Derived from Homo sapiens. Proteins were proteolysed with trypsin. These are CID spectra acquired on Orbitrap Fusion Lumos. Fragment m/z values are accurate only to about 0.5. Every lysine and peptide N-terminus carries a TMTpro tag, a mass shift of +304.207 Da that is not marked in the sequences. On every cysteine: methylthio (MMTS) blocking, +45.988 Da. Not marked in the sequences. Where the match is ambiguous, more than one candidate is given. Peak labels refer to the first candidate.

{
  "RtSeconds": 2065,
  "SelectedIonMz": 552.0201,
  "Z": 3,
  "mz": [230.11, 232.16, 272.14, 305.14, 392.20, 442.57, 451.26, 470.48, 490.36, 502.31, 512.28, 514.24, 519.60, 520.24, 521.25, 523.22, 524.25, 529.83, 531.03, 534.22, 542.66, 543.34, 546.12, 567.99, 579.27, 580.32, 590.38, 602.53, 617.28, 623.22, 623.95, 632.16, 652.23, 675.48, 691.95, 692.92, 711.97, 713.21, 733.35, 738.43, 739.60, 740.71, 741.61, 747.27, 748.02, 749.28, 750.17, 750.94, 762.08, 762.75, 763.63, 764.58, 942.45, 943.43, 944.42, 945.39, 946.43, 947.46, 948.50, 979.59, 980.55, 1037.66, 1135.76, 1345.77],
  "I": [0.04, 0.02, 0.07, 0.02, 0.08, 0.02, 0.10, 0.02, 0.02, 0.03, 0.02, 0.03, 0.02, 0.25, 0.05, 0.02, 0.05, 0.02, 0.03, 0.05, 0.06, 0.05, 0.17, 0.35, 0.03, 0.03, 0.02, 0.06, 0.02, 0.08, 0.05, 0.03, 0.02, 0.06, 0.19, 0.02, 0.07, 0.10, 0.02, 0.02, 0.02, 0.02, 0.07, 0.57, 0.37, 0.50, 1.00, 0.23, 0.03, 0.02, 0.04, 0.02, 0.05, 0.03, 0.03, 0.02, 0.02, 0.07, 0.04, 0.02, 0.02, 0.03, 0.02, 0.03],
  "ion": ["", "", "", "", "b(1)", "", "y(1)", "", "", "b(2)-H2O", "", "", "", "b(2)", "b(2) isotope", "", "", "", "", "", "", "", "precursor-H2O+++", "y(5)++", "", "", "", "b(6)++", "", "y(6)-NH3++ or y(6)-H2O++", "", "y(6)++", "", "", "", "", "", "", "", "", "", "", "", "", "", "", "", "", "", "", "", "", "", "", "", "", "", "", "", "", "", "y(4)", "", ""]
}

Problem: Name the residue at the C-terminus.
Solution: It is lysine (K).

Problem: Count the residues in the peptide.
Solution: Its length is 7 residues.

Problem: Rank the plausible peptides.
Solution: SQPPGKK
Match probability: 99%

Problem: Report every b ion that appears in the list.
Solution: b1, b2 and b6.

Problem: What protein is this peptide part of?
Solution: BUD13 homolog (BUD13, Q9BRD0), residues 412 to 418.